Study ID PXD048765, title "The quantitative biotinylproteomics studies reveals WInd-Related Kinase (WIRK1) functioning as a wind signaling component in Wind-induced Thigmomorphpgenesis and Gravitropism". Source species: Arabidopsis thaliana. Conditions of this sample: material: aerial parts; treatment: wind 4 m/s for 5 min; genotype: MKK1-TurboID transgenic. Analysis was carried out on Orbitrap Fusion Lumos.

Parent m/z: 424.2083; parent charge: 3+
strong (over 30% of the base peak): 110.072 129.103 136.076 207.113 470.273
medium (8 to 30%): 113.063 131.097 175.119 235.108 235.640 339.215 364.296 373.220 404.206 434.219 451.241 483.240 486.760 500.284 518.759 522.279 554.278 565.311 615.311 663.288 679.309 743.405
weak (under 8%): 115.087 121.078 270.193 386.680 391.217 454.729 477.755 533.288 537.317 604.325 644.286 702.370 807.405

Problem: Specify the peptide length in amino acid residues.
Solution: Residue count: 11.

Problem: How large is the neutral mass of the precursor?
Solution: Applying (m/z − 1.00728) × 3 yields 1269.603 Da.

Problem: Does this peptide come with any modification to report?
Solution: The answer is yes: oxidation on M8.

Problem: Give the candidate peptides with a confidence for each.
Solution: YAAGTKDM[Oxidation]LER [high, 99%]

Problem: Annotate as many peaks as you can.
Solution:
| m/z | ion |
|---|---|
| 175.119 | y1 |
| 679.309 | y5 |
| 807.405 | y6 |
| 404.206 | y6²⁺ |
| 454.729 | y7²⁺ |
| 483.240 | y8²⁺ |
| 518.759 | y9²⁺ |
| 554.278 | y10²⁺ |
| 235.108 | b2 |
| 500.284 | y4-CH4SO |
| 615.311 | y5-CH4SO |
| 743.405 | y6-CH4SO |
| 451.241 | y8-CH4SO²⁺ |
| 486.760 | y9-CH4SO²⁺ |
| 522.279 | y10-CH4SO²⁺ |
| 207.113 | a2 |
| 136.076 | imm. Y |